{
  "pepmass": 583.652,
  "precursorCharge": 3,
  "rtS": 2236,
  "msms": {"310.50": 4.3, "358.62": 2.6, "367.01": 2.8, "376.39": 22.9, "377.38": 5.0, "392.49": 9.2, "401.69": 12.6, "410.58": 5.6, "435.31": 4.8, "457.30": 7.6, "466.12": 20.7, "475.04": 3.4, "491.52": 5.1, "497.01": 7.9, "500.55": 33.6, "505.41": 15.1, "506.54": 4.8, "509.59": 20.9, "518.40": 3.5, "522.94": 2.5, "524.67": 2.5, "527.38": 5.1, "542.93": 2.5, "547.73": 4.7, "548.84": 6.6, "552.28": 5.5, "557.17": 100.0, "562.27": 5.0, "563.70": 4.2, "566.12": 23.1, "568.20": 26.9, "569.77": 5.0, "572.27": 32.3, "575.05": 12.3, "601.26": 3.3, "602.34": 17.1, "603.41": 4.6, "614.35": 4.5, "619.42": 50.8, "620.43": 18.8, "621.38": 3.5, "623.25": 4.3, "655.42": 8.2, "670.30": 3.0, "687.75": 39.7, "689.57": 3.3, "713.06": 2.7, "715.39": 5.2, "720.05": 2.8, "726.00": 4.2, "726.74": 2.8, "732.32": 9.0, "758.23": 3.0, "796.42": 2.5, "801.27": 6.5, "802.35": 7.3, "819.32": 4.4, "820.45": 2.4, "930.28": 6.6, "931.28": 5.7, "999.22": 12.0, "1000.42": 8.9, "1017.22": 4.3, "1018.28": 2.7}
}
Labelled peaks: 376.39 -> y(1), 505.41 -> y(2), 619.42 -> y(3), 475.04 -> y(6)(2+), 509.59 -> b(8)(2+), 566.12 -> b(9)(2+), 687.75 -> b(11)(2+), 392.49 -> b(6)-H2O(2+), 500.55 -> b(8)-H2O(2+), 557.17 -> b(9)-H2O(2+), 466.12 -> b(7)(2+) or y(6)-H2O(2+), 732.32 -> y(4) or y(11)(2+), 377.38 -> y(1) isotope, 506.54 -> y(2) isotope, 620.43 -> y(3) isotope
Proposed peptides:
- [TMT6plex]-GNEGTLESINEK[TMT6plex], 99%
Mods: a TMT 6/10/11-plex tag on the N-terminus and a TMT 6/10/11-plex tag on K12
Elemental formula: C68[13C]8H127N17[15N]2O27
Calculated monoisotopic mass: 1747.9358 Da
Intensity explained: 55%
Bond coverage: 5 of 11
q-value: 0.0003
Protein match: DNA/RNA-binding protein KIN17 (KIN, O60870)
Position in protein: 352-363
Species: Homo sapiens

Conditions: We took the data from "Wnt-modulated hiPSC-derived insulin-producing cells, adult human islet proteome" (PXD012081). The origin of the sample is Homo sapiens. Conditions of this sample: run type: fraction series; material: hiPSC-derived pancreatic endocrine cells and adult pancreatic islets (mixed in TMT pool); extract: basic pH reversed-phase peptide fraction. The peptides result from digestion with trypsin. Instrument: Orbitrap Fusion (fragmentation by CID). Expect fragment mass errors of up to 0.5 m/z.